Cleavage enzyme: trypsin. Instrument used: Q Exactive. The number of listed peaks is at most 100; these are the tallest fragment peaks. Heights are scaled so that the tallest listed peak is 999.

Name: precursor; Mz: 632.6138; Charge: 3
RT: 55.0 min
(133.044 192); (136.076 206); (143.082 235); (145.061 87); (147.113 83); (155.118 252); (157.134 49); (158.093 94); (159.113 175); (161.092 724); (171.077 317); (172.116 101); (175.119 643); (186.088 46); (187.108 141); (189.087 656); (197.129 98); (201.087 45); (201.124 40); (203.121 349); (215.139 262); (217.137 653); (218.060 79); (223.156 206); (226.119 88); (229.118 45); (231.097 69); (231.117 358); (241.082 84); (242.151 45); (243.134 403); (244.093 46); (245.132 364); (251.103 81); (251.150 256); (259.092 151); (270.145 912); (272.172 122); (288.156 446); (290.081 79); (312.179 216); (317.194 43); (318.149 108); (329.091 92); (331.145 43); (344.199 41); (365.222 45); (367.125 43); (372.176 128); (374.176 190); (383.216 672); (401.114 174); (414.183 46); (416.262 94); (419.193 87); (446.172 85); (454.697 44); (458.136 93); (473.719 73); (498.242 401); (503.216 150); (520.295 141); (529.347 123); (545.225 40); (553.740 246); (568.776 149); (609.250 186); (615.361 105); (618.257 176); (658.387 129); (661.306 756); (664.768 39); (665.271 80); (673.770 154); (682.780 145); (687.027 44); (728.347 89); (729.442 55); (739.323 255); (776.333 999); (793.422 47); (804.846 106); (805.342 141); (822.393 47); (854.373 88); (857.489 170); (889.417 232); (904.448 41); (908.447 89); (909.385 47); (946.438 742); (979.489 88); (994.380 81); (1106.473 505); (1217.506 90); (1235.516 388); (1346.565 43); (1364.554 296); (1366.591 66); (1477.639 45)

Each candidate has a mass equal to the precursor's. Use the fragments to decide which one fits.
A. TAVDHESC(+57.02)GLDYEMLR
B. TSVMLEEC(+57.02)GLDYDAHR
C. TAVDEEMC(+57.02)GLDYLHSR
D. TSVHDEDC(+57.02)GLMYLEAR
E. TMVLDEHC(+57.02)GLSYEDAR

The peptide is TSVMLEEC(+57.02)GLDYDAHR (B). Looking at matched b and y ions, we get 1 for A, 21 for B, 1 for C, 5 for D and 1 for E.

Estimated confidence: very strong, 99%
Peak annotations:
immonium C(cam)	133.044
immonium Y	136.076
y1-NH3	158.093
int SV-CO	159.113
a2	161.092
b2-H2O	171.077
y1	175.119
int SV	187.108
b2	189.087
int LD-CO	201.124
int VM-CO	203.121
int LE-CO	215.139
int ML-CO	217.137
int C(+57.02)G	218.060
int LD	229.118
int EE-CO	231.097
int VM	231.117
int EE-H2O	241.082
int LE	243.134
int ML	245.132
int EE	259.092
b3-H2O	270.145
b3	288.156
int EC(+57.02)	290.081
y2	312.179
int SVM	318.149
int C(+57.02)GL	331.145
int VML	344.199
int LEE	372.176
int MLE	374.176
y3	383.216
b4	419.193
int C(+57.02)GLD	446.172
y8^2	473.719
y4	498.242
int MLEE	503.216
y9-NH3^2	545.225
y9^2	553.740
y10-H2O^2	609.250
y10^2	618.257
y5	661.306
y11-H2O^2	673.770
y11^2	682.780
y12^2	739.323
y6	776.333
y13^2	804.846
y13^2 iso1	805.342
y14^2	854.373
y7	889.417
y8	946.438
y9	1106.473
y11	1364.554
y12	1477.639